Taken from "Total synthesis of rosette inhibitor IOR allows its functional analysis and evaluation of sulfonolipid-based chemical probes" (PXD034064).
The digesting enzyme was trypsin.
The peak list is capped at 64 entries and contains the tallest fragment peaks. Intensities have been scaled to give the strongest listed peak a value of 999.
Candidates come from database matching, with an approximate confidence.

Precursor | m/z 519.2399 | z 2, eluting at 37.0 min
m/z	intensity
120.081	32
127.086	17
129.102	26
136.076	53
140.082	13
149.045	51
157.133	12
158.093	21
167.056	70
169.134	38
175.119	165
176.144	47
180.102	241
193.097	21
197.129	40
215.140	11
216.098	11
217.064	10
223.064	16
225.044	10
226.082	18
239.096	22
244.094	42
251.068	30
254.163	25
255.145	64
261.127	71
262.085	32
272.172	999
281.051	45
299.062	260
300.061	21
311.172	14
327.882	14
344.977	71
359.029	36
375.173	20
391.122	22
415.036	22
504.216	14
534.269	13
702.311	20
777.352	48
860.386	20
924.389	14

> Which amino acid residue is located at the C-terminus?
Arginine, written R.

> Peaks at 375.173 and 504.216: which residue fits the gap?
The observed gap, 129.043, agrees with the residue mass of glutamate (E), 129.043.

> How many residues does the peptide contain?
Its length is 8 residues.

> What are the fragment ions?
120.081 Imm-F; 158.093 y1-NH3; 175.119 y1; 197.129 b2-CH4SO; 216.098 int NE-CO; 226.082 int NE-H2O; 244.094 int NE; 254.163 y2-H2O; 255.145 y2-NH3; 261.127 b2; 262.085 int M(ox)N; 272.172 y2; 311.172 b3-CH4SO; 375.173 b3; 504.216 b4; 534.269 y4; 702.311 b6-CH4SO; 777.352 y6; 860.386 y7-CH4SO; 924.389 y7

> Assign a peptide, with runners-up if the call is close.
IM(ox)NEFDPR (confidence 99%)

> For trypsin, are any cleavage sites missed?
No missed cleavages.

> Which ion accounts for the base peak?
That peak, m/z 272.172, is y2: the last 2 residues (PR), charge 1+.

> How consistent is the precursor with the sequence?
By calculation the m/z is 519.2397, which means an error of +0.4 ppm.

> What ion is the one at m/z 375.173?
What appears at m/z 375.173 is b3, namely the first 3 residues (IMN), charge 1+.